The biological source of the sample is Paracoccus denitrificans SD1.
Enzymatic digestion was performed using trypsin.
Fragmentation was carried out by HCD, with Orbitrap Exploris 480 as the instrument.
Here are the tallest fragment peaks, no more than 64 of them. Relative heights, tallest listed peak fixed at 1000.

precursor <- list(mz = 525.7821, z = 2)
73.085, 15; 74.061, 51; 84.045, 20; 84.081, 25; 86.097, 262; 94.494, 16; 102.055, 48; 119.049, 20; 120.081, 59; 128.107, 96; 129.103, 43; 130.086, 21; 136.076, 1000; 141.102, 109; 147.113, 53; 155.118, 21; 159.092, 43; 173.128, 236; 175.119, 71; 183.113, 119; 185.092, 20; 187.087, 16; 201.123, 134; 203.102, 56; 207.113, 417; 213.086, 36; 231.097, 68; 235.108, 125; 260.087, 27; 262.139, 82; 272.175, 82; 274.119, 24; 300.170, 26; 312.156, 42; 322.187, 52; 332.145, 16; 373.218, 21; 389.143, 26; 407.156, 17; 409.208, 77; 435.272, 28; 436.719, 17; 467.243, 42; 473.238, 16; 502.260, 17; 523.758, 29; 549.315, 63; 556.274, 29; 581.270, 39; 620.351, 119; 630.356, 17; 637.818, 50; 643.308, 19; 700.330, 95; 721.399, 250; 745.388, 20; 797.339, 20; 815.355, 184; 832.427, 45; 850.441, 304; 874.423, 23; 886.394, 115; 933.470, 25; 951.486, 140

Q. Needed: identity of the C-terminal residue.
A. Arginine, i.e. R.

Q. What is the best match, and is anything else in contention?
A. VTETANLFR
Match probability: 99%

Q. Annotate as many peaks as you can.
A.
y_1 175.119
y_2 322.187
y_3 435.272
y_4 549.315
y_5 620.351
y_6 721.399
y_7 850.441
y_8 951.486
b_2 201.123
y_7-18 832.427
y_8-18 933.470
y_8-18^2+ 467.243
b_2-18 183.113
b_3-18 312.156
a_2 173.128
int TET 332.145
imm. T 74.061
imm. E-18 84.045
imm. L/I 86.097
imm. E 102.055
imm. F 120.081
Likely co-fragmented peptide: YADGSFFDK (2+), giving y_1 147.113, b_2 235.108, y_2 262.139, b_4 407.156, y_3 409.208, y_4 556.274, y_5 643.308, y_6 700.330, y_7 815.355, y_8 886.394